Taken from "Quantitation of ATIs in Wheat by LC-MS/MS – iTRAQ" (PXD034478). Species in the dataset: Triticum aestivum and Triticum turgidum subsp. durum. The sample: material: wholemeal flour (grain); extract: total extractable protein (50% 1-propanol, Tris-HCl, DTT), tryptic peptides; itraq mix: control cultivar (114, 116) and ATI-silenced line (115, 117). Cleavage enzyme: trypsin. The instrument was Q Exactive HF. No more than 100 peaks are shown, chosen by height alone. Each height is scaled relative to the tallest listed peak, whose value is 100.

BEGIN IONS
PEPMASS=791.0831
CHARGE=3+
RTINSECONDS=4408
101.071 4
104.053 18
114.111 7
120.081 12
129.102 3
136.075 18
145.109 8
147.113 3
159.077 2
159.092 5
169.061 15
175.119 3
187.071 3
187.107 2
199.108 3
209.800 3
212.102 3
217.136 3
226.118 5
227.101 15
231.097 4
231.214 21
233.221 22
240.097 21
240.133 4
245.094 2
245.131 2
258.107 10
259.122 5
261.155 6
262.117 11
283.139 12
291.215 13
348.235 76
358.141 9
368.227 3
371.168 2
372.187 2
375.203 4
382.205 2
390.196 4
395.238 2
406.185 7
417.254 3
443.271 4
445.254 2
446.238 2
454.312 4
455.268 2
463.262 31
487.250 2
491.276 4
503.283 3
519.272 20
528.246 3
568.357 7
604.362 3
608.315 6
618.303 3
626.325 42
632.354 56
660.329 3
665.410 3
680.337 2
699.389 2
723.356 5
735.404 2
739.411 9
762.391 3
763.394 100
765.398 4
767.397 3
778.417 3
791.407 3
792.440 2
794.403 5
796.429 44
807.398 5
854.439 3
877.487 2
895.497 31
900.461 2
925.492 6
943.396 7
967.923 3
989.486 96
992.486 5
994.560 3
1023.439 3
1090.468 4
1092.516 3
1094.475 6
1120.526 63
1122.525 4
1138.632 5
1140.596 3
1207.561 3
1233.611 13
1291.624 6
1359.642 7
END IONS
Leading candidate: (itraq4)-NM(ox)IIMPEMIGSVVGIYN(deam)GK(itraq4) (prob. 99%)
PTMs: an iTRAQ 4-plex tag on the N-terminus, oxidation on M2, deamidation on N17 and an iTRAQ 4-plex tag on K19
Formula: C99[13C]6H175N23[15N]2O30S3
Monoisotopic mass: 2370.2241 Da
Mass error: +1.4 ppm
Explained intensity: 70%
Cleavages seen: 15 of 18
Precursor neutral mass: 2370.227 Da
Order taken from the database: N1-M2, P6-E7, G10-S11
Annotation:
mz,ion
104.053,imm(M)
114.111,reporter ion
136.075,imm(Y)
145.109,tag ion
187.107,internal SV
199.108,internal PE-CO
217.136,internal IM-CO
227.101,internal PE
245.131,internal IM
291.215,y1
348.235,y2
358.141,internal MPE
406.185,b2
445.254,y3-H2O
446.238,y3-NH3
455.268,b3-CH4SO
463.262,y3
491.276,a3
519.272,b3
528.246,internal PEMIG
568.357,b4-CH4SO
604.362,a4
608.315,y4-H2O
626.325,y4
632.354,b4
735.404,a5
739.411,y5
763.394,b5
796.429,y6
895.497,y7
925.492,b7-CH4SO
989.486,b7
994.560,y8
1120.526,b8
1233.611,b9
1359.642,b11-H2O